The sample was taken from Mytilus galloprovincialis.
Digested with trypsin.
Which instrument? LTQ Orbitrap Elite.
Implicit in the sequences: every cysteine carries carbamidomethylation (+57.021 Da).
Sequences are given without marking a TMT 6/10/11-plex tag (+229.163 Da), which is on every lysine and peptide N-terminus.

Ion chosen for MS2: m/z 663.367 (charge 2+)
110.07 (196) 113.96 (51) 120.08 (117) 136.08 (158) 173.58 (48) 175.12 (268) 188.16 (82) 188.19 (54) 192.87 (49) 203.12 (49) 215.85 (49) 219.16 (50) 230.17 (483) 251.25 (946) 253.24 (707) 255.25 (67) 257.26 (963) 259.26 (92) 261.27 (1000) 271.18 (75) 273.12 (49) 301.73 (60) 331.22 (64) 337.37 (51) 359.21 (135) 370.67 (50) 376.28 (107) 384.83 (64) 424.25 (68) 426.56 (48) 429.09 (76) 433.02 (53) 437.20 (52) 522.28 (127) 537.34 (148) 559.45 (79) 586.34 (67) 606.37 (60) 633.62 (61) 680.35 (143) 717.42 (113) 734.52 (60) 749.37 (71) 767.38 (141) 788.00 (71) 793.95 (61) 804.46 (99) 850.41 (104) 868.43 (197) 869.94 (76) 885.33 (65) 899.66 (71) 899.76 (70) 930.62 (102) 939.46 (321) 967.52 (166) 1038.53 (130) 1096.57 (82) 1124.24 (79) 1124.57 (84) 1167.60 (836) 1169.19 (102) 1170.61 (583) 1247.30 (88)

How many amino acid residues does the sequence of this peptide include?
Residues: 10.

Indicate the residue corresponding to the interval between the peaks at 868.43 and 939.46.
Gap of 71.03 observed, consistent with residue mass 71.04 for alanine (A).

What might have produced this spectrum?
EYSASTAVLR (confident, 99%)

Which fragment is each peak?
* 136.08 = immonium Y
* 175.12 = y1
* 230.17 = intact tag
* 271.18 = y2-NH3
* 331.22 = a1
* 359.21 = b1
* 522.28 = b2
* 680.35 = b4
* 717.42 = y7
* 749.37 = b5-H2O
* 767.38 = b5
* 804.46 = y8
* 850.41 = b6-H2O
* 868.43 = b6
* 939.46 = b7
* 967.52 = y9
* 1038.53 = b8

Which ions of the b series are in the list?
b1, b2, b4, b5, b6, b7 and b8.